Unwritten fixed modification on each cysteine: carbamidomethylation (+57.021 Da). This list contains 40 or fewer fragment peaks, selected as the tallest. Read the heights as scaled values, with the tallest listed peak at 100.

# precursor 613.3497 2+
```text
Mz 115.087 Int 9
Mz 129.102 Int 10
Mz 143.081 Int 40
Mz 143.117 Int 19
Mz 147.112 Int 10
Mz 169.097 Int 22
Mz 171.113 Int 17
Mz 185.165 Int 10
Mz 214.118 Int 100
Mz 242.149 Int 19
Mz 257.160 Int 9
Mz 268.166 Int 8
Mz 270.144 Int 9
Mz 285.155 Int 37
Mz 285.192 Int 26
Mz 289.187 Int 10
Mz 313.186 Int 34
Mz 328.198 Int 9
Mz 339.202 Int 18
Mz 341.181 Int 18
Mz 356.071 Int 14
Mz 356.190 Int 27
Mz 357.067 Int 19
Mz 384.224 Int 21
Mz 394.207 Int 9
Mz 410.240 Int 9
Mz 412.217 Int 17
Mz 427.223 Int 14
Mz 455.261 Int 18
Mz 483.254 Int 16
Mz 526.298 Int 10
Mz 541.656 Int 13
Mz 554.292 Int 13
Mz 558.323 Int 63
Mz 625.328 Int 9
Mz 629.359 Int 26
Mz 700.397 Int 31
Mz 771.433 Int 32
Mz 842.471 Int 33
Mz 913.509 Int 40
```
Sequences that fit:
1) AAAVAAAAAPTAAAK (confidence 99%)
Modified residues: none
Molecular formula: C53H92N16O17
Calculated monoisotopic mass: 1224.6826 Da
Share of listed intensity explained: 77%
Bond coverage: 10 of 14
Measured neutral mass: 1224.685 Da
Order taken from the database: P10-A12
Labelled peaks:
m/z 115.087: a2
m/z 129.102: y1-H2O
m/z 143.081: b2
m/z 143.117: int AV-CO
m/z 147.112: y1
m/z 169.097: int AP
m/z 171.113: int AV
m/z 214.118: b3
m/z 242.149: int AAV
m/z 270.144: int APT
m/z 285.155: int AAAA
m/z 285.192: a4
m/z 289.187: y3
m/z 313.186: b4
m/z 341.181: int AAPT
m/z 384.224: b5
m/z 412.217: int PTAAA
m/z 455.261: b6
m/z 526.298: b7
m/z 558.323: y6
m/z 629.359: y7
m/z 700.397: y8
m/z 771.433: y9
m/z 842.471: y10
m/z 913.509: y11

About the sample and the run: Protein digestion was performed with trypsin. Peptides were fragmented with HCD and the spectra were recorded on Q Exactive.